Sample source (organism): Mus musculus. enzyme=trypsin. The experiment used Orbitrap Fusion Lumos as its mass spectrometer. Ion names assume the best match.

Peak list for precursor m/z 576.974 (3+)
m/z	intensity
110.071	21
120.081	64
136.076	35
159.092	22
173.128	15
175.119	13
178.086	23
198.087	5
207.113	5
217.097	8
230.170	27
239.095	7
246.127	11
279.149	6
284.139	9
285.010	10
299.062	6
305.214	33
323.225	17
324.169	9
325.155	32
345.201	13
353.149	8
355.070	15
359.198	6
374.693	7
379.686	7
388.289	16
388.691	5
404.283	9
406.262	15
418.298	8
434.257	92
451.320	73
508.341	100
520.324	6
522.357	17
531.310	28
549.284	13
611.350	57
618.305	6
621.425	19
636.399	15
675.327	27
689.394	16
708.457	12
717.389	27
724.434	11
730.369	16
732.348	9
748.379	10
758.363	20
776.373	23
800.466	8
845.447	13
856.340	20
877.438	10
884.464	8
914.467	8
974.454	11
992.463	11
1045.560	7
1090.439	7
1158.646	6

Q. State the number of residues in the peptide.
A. 8 amino acid residues.

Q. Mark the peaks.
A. 451.320 y1; 611.350 y2; 724.434 y3; 884.464 y4; 434.257 b1; 531.310 b2; 717.389 b3; 845.447 b4; 406.262 a1; 689.394 a3; 159.092 Imm-W; 305.214 tag ion

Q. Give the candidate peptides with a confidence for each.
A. [TMTpro]-EPWQC[Carbamidomethyl]IC[Carbamidomethyl]K[TMTpro] [secure, 99%]

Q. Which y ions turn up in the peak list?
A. y1, y2, y3 and y4.

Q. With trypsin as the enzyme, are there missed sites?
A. No, none.

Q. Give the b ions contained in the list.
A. b1, b2, b3 and b4.

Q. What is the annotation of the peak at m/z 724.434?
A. The identity of the m/z 724.434 peak is y3: the last 3 residues (ICK), charge 1+.